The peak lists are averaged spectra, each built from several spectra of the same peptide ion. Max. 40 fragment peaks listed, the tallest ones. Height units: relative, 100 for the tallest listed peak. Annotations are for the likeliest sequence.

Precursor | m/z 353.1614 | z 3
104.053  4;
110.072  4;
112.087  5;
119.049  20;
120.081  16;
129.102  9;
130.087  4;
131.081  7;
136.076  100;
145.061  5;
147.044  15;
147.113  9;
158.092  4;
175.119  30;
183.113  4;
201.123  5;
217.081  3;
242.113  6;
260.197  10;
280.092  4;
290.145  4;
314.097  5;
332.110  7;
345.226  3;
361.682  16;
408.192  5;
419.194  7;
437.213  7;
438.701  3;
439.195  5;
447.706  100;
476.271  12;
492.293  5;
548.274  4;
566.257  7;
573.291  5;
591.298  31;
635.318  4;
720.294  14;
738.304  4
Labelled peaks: [(175.119, "y1+"), (290.145, "y2+"), (437.213, "y3+"), (566.257, "y4+"), (361.682, "y5++"), (419.194, "y6++"), (447.706, "y7++"), (158.092, "y1-NH3+"), (438.701, "y7-H2O++"), (439.195, "y7-NH3++"), (112.087, "imm(R-NH3)"), (120.081, "imm(F)"), (136.076, "imm(Y)")]
Peptide candidates:
1. YGDREFDR 0.99
Calculated mass: 1056.4625 Da
Cleavages seen: 7 of 7
Protein: Ribosomal large subunit pseudouridine synthase C (rluC, P0AA39)
Protein's organism: Escherichia coli

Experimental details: Sample: Escherichia coli. Method used for fragmentation: HCD.